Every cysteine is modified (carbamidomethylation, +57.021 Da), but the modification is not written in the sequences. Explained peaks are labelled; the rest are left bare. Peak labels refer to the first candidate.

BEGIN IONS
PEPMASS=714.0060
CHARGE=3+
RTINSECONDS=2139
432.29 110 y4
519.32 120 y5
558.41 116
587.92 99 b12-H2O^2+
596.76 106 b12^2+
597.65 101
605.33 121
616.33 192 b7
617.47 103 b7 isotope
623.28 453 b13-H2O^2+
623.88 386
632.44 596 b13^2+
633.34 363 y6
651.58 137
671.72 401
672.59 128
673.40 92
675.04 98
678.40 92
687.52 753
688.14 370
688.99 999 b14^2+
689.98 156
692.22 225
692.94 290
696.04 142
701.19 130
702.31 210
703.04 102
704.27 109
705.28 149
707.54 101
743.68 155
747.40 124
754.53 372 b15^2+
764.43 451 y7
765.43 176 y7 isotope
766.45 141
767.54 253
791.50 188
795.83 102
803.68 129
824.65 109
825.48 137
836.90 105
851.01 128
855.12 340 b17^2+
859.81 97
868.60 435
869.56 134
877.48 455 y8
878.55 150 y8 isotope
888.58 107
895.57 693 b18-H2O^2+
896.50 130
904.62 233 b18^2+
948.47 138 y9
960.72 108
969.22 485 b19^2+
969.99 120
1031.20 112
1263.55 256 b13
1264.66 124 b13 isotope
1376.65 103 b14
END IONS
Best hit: LGAGAFVCGEETALMNSVEGK - good
PTMs: only the fixed ones
Elemental formula: C90H146N24O32S2
Theoretical neutral mass: 2138.9976 Da
Precursor error: -0.7 ppm
Share of listed intensity explained: 50%
Bond coverage: 9 of 20
Measured neutral mass: 2138.996 Da
Stretches of unproven order: L1-V7, C8-T12, G20-K21

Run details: Species: Eubacterium limosum. Experimental condition: strain: ATCC 8486; material: cells; medium: defined medium with 50 mM proline betaine; treatment: growth substrate proline betaine. Protein digestion was performed with trypsin. The data come from Orbitrap Fusion. Fragments were measured at unit resolution, so match them within 0.5 m/z.